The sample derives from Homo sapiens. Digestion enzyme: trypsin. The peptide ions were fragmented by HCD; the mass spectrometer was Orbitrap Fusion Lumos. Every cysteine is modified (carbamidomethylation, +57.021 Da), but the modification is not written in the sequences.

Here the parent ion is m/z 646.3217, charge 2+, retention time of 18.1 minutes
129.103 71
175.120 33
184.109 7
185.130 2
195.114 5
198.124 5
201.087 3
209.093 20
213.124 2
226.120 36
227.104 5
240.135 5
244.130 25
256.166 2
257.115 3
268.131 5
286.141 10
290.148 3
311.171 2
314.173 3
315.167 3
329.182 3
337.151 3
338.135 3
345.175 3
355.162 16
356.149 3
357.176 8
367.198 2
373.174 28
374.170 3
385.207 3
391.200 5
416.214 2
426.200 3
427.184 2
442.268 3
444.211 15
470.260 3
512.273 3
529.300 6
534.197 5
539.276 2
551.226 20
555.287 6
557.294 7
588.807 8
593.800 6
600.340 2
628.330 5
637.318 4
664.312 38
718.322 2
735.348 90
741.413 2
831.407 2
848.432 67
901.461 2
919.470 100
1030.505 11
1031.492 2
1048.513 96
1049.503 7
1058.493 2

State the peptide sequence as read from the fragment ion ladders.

The neutral mass is 1290.629 Da for the 2+ precursor at m/z 646.3217.

From the C-terminus, the y series, with water plus one proton (19.018) as its origin:
y1 175.120: +156.102 = R
y2 290.148: +115.028 = D
y4 551.226: +261.078 = a mass that would fit C(+57.02) + T, or M(+15.99) + N
y5 664.312: +113.086 = L/I
y6 735.348: +71.036 = A
y7 848.432: +113.084 = L/I
y8 919.470: +71.038 = A
y9 1048.513: +129.043 = E
Taking the last y ion from MH+ leaves 243.12 = a mass that would fit D + K, or R + S

The b ladder begins at 1.007 (a proton) and is read from the N-terminus:
b2 244.130: +243.123 = a mass that would fit D + K, or R + S
b3 373.174: +129.044 = E
b4 444.211: +71.037 = A
b5 557.294: +113.083 = L/I
b6 628.330: +71.036 = A
b7 741.413: +113.083 = L/I

These steps get as far as (243.123 Da)EALAL(261.078 Da)DR, leaving the gaps open. Any L could be I.

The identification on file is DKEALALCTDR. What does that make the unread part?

243.123 = DK (calculated 243.122)
261.078 = C(+57.02)T (calculated 261.078)
Whole peptide: calculated 1290.624 Da, measured 1290.629.

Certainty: 99%
Ions assigned:
175.120	y1+
185.130	int AL
201.087	int EA
226.120	b2-H2O+
227.104	b2-NH3+
244.130	b2+
256.166	int ALA
290.148	y2+
311.171	int KEA-H2O
314.173	int EAL
329.182	int KEA
345.175	a3+
355.162	b3-H2O+
356.149	b3-NH3+
373.174	b3+
374.170	y3-NH3+
385.207	int EALA
416.214	a4+
426.200	b4-H2O+
427.184	b4-NH3+
442.268	int KEAL
444.211	b4+
529.300	a5+
534.197	y4-NH3+
551.226	y4+
557.294	b5+
588.807	y10++
600.340	a6+
628.330	b6+
637.318	p-H2O++
664.312	y5+
718.322	y6-NH3+
735.348	y6+
741.413	b7+
831.407	y7-NH3+
848.432	y7+
919.470	y8+
1030.505	y9-H2O+
1031.492	y9-NH3+
1048.513	y9+